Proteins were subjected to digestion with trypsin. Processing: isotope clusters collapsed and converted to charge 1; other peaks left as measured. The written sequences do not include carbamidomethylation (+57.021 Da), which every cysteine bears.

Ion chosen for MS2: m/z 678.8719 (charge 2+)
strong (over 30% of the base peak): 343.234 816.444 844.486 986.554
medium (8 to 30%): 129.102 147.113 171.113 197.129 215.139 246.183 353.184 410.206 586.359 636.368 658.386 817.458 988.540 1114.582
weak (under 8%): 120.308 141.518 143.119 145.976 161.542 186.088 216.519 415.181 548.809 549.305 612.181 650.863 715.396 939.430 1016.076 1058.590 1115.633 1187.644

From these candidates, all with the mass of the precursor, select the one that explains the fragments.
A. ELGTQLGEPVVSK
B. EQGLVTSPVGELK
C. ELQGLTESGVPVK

ELQGLTESGVPVK, option C. How many b and y ions does each candidate match? 3 for A, 1 for B and 7 for C.

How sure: confident, 99%
Interpreted peaks:
y1: 147.113
y2: 246.183
y3: 343.234
y6: 586.359
y7: 715.396
y8: 816.444
y10: 986.554
y1-H2O: 129.102
y11-H2O++: 548.809
y11-NH3++: 549.305
b3-H2O: 353.184
b4-H2O: 410.206
a2: 215.139
GL-CO internal: 143.119
GL internal: 171.113
QG internal: 186.088
VP internal: 197.129